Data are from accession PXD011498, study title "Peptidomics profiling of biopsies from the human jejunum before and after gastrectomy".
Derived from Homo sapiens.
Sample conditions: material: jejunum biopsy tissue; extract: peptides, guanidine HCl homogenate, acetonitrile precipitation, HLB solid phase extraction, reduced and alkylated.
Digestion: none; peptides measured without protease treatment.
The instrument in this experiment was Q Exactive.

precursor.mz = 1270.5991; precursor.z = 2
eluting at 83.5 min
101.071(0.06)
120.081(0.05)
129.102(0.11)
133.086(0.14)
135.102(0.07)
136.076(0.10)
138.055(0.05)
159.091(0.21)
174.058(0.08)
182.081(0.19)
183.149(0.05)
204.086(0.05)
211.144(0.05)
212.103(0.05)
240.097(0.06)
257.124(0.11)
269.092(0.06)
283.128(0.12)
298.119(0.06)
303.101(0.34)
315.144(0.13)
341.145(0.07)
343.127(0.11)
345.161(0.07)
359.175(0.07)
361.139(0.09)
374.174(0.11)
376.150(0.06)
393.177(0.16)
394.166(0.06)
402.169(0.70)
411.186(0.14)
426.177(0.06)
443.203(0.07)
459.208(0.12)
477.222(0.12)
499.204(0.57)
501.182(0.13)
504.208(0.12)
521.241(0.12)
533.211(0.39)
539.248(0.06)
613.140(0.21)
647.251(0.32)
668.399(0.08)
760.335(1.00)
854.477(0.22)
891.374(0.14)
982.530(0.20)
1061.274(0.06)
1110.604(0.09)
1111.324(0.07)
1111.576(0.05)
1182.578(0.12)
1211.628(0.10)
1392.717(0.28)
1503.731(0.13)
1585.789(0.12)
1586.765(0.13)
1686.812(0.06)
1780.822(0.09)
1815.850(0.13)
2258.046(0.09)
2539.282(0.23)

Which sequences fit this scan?
[+42.0106]-MEVMNLMEQPIKVTEWQQTY, probability 99%

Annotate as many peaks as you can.
182.081 (y1) | 283.128 (y2) | 411.186 (y3) | 539.248 (y4) | 1182.578 (y9) | 1392.717 (y11) | 174.058 (b1) | 303.101 (b2) | 402.169 (b3) | 533.211 (b4) | 647.251 (b5) | 760.335 (b6) | 891.374 (b7) | 1585.789 (b13) | 1686.812 (b14) | 1815.850 (b15) | 2258.046 (b18) | 393.177 (y3-H2O) | 521.241 (y4-H2O) | 1503.731 (y12-NH3) | 374.174 (a3) | 183.149 (int. PI-CO) | 211.144 (int. PI) | 257.124 (int. QQ) | 315.144 (int. WQ) | 345.161 (int. VMN) | 359.175 (int. MNL) | 443.203 (int. WQQ) | 668.399 (int. PIKVTE) | 101.071 (imm. Q) | 136.076 (imm. Y) | 159.091 (imm. W)

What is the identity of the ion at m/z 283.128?
At m/z 283.128 the ion is y2, which denotes the last 2 residues (TY), charge 1+.

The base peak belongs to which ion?
The peak at m/z 760.335 is assigned to b6, which represents the first 6 residues (MEVMNL), charge 1+.